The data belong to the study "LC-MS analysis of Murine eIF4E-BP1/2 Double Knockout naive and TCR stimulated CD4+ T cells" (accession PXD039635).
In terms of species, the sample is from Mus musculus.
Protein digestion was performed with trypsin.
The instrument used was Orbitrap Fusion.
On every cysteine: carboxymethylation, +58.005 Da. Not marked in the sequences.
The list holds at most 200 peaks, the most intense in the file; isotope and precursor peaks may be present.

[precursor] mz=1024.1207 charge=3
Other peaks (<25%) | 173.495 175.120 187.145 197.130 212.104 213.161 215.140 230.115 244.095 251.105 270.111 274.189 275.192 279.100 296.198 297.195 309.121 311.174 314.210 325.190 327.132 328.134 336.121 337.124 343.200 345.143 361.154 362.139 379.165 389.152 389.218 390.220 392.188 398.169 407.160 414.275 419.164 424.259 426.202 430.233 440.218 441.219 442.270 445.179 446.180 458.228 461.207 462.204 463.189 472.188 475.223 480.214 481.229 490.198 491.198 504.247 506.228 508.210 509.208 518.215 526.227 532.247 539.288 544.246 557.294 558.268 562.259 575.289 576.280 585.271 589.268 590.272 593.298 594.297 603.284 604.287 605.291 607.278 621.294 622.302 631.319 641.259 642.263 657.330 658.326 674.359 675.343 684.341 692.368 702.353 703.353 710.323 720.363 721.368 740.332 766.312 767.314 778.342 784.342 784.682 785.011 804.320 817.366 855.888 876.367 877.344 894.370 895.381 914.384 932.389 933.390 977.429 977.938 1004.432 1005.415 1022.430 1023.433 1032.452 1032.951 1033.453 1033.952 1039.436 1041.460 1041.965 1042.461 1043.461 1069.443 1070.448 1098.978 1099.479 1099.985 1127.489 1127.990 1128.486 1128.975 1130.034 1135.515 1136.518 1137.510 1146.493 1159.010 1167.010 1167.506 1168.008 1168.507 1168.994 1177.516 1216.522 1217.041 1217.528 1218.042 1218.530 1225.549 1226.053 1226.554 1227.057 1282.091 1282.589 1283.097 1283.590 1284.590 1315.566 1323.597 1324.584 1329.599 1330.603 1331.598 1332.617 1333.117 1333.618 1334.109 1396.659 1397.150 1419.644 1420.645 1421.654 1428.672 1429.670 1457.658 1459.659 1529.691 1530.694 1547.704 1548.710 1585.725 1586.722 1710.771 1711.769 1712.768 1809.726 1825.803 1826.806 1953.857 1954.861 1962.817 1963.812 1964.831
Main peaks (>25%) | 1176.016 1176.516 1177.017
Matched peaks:
m/z 175.12: y(1) +R
m/z 274.19: y(2) +V
m/z 389.22: y(3) +D
m/z 504.25: y(4) +D
m/z 766.31: y(6) +CT
m/z 894.37: y(7) +Q
m/z 1022.43: y(8) +Q
m/z 1135.52: y(9) +I
m/z 1282.59: y(10) +F
m/z 1419.64: y(11) +H
m/z 710.32: y(11)++
m/z 1547.70: y(12) +Q
m/z 1710.77: y(13) +Y
m/z 855.89: y(13)++
m/z 1825.80: y(14) +D
m/z 1953.86: y(16) +GA
m/z 977.43: y(16)++
m/z 1041.46: y(17)++ +Q
m/z 1098.98: y(18)++ +D
m/z 1127.49: y(19)++ +G
m/z 1176.02: y(20)++ +P
m/z 1225.55: y(21)++ +V
m/z 1282.09: y(22)++ +I
m/z 1332.62: y(23)++ +T
m/z 279.10: b(2) +YD
m/z 336.12: b(3) +G
m/z 407.16: b(4) +A
m/z 508.21: b(5) +T
m/z 621.29: b(6) +I
m/z 720.36: b(7) +V
m/z 876.37: y(7)-H2O
m/z 877.34: y(7)-NH3
m/z 1529.69: y(12)-H2O
m/z 1032.45: y(17)-H2O++
m/z 1032.95: y(17)-NH3++
m/z 1167.01: y(20)-H2O++
m/z 1167.51: y(20)-NH3++
m/z 1217.04: y(21)-NH3++
m/z 389.15: b(4)-H2O
m/z 490.20: b(5)-H2O
m/z 603.28: b(6)-H2O
m/z 702.35: b(7)-H2O
m/z 251.11: a(2)
m/z 379.17: a(4)
m/z 480.21: a(5)
m/z 593.30: a(6)
m/z 692.37: a(7)
m/z 187.15: int TI-CO
m/z 197.13: int VP
m/z 212.10: int GAT-H2O
m/z 213.16: int IV
m/z 215.14: int TI
m/z 230.12: int GAT
m/z 244.10: int DQ
m/z 270.11: int PGD
m/z 296.20: int TIV-H2O
m/z 314.21: int TIV
m/z 343.20: int GATI
m/z 345.14: int DGAT
m/z 398.17: int PGDQ
m/z 526.23: int PGDQGA
m/z 275.19: y(2) isotope
m/z 337.12: b(3) isotope
m/z 390.22: y(3) isotope
m/z 491.20: b(5)-H2O isotope
m/z 594.30: a(6) isotope
m/z 604.29: b(6)-H2O isotope
m/z 605.29: b(6)-H2O 2nd isotope
m/z 622.30: b(6) isotope
m/z 703.35: b(7)-H2O isotope
m/z 721.37: b(7) isotope
m/z 767.31: y(6) isotope
m/z 895.38: y(7) isotope
m/z 977.94: y(16)++ isotope
m/z 1023.43: y(8) isotope
m/z 1033.45: y(17)-NH3++ isotope
m/z 1033.95: y(17)-NH3++ 2nd isotope
m/z 1041.97: y(17)++ isotope
m/z 1042.46: y(17)++ 2nd isotope
m/z 1099.48: y(18)++ isotope
m/z 1099.99: y(18)++ 2nd isotope
m/z 1127.99: y(19)++ isotope
m/z 1128.49: y(19)++ 2nd isotope
m/z 1136.52: y(9) isotope
m/z 1168.01: y(20)-NH3++ isotope
m/z 1168.51: y(20)-NH3++ 2nd isotope
m/z 1176.52: y(20)++ isotope
m/z 1177.02: y(20)++ 2nd isotope
m/z 1177.52: y(20)++ 3rd isotope
m/z 1226.05: y(21)++ isotope
m/z 1226.55: y(21)++ 2nd isotope
m/z 1227.06: y(21)++ 3rd isotope
m/z 1283.59: y(10) isotope
m/z 1284.59: y(10) 2nd isotope
m/z 1333.12: y(23)++ isotope
m/z 1333.62: y(23)++ 2nd isotope
m/z 1334.11: y(23)++ 3rd isotope
m/z 1420.65: y(11) isotope
m/z 1421.65: y(11) 2nd isotope
m/z 1530.69: y(12)-H2O isotope
m/z 1548.71: y(12) isotope
m/z 1711.77: y(13) isotope
m/z 1712.77: y(13) 2nd isotope
m/z 1826.81: y(14) isotope
m/z 1954.86: y(16) isotope
Peptide call: YDGATIVPGDQGADYQHFIQQCTDDVR
Conf.: firm
PTMs: only the fixed ones
Molecular formula: C131H192N36O48S
Error: -0.3 ppm
Explained intensity: 81%
Backbone bonds with an ion: 23 of 26
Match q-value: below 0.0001
Source protein: Coactosin-like protein (Cotl1, Q9CQI6)
Location: 31-57
Species: Mus musculus
Order not fixed by the main ion series: Y1-D2, G12-A13, C22-T23